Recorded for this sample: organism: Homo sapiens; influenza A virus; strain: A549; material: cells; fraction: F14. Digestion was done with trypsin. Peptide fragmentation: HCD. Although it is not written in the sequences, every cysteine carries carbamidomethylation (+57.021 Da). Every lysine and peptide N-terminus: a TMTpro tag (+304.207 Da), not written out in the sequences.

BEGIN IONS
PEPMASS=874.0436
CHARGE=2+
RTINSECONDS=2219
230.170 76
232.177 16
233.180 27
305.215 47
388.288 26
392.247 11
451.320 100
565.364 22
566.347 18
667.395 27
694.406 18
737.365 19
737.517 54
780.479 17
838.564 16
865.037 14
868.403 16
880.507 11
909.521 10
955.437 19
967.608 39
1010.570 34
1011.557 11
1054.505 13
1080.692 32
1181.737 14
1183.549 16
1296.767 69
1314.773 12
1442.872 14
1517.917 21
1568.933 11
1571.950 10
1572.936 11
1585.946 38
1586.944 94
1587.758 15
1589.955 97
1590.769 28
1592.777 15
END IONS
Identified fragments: y1 +K 451.320 | y2 +D 566.347 | y3 +T 667.395 | y4 +I 780.479 | y5 +E 909.521 | y6 +T 1010.570 | b1 +K 737.517 | b2 +T 838.564 | b3 +E 967.608 | b4 +I 1080.692 | b5 +T 1181.737 | b6 +D 1296.767 | precursor-H2O++ 865.037 | cleaved tag 305.215
Sequences that fit:
1. KTEITDK: 0.99
PTMs: only the fixed ones; Intensity explained: 43%; Source protein: RuvB-like 1 (RUVBL1, Q9Y265); Protein positions: 268-274; Residues whose order the peaks leave open: none